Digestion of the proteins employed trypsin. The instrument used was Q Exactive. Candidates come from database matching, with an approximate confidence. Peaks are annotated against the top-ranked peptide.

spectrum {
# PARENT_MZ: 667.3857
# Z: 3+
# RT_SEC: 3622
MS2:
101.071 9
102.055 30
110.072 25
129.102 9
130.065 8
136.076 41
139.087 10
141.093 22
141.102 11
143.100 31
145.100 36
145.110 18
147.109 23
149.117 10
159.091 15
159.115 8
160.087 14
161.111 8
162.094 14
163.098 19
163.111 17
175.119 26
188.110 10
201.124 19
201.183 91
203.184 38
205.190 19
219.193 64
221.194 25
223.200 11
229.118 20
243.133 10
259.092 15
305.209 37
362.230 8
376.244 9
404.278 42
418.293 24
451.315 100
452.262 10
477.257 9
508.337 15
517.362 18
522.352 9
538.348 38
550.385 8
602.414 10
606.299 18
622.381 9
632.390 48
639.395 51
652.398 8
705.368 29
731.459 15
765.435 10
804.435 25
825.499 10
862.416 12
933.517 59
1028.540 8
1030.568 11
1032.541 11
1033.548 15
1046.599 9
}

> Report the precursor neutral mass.
Applying (m/z − 1.00728) × 3 yields 1999.135 Da.

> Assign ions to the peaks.
imm(E) 102.055
tag ion 305.209
b1 404.278
y1 451.315
b2 517.362
y2 538.348
b3 632.390
y3 639.395
b4 731.459
y5 825.499
b6 933.517
b7 1046.599

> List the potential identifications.
- (itraq8)-VLDVSDLESVTSK(itraq8)	high, 99%

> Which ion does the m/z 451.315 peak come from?
At m/z 451.315 the ion is y1, which denotes the last residue (K), charge 1+.

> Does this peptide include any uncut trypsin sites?
Zero.